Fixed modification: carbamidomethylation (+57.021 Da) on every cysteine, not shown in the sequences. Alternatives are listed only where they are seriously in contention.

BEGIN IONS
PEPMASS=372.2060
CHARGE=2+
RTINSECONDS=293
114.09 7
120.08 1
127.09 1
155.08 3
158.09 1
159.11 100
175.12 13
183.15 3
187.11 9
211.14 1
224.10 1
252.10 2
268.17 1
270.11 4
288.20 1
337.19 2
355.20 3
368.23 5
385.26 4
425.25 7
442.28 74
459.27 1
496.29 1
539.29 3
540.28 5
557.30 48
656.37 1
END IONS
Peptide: SVDGPIR (confidence 0.99)
Modifications: none
Chemical formula: C31H54N10O11
Calculated monoisotopic mass: 742.3974 Da
Backbone bonds with an ion: 6 of 6
Peak assignments: y_1 (175.12); y_2 (288.20); y_3 (385.26); y_4 (442.28); y_5 (557.30); y_6 (656.37); b_2 (187.11); y_1-NH3 (158.09); y_3-NH3 (368.23); y_4-NH3 (425.25); y_5-H2O (539.29); y_5-NH3 (540.28); a_2 (159.11); int GP-CO (127.09); int GP (155.08); int PI-CO (183.15); int PI (211.14); int GPI (268.17); int DGP (270.11)

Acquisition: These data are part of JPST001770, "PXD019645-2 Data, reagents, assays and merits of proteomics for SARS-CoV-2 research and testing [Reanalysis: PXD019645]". Protease: trypsin. Measured on Orbitrap Fusion Lumos.